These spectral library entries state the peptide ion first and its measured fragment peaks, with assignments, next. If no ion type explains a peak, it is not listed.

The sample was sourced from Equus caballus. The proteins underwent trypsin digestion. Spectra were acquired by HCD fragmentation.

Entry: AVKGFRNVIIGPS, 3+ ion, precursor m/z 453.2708
- 141.102|115 (b3-18(2+))
- 143.118|1000 (a2)
- 171.113|288 (b2)
- 185.092|173 (y2-18)
- 203.102|838 (y2)
- 242.113|347 (y3-18)
- 260.123|192 (y3)
- 387.225|114 (b7(2+))
- 436.758|383 (b8(2+))
- 475.242|106 (internal-GFRN)
- 493.301|165 (b9(2+))
- 618.364|87 (b12-17(2+))
- 659.401|169 (b6)
- 773.441|227 (b7)
- 844.515|376 (a8)
- 872.508|472 (b8)
Chance of being right: 99%

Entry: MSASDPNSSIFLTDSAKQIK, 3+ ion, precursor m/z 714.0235
- 147.113|150 (y1)
- 191.085|517 (a2)
- 201.069|557 (b2-18)
- 219.079|452 (b2)
- 262.118|102 (a3)
- 272.106|518 (b3-18)
- 281.124|117 (internal-PNS-18)
- 299.136|591 (internal-PNS)
- 361.135|127 (internal-SASD)
- 370.243|113 (y3-18)
- 386.167|116 (internal-PNSS)
- 388.255|134 (y3)
- 435.221|137 (internal-SSIF)
- 516.348|111 (y4)
- 674.417|265 (y6)
- 789.449|348 (y7)
- 824.951|456 (y15(2+))
- 825.449|581 (y15(2+) 13C)
- 890.496|745 (y8)
- 1150.647|1000 (y10)
- 1350.757|136 (y12)
- 1437.806|128 (y13)
Chance of being right: 99%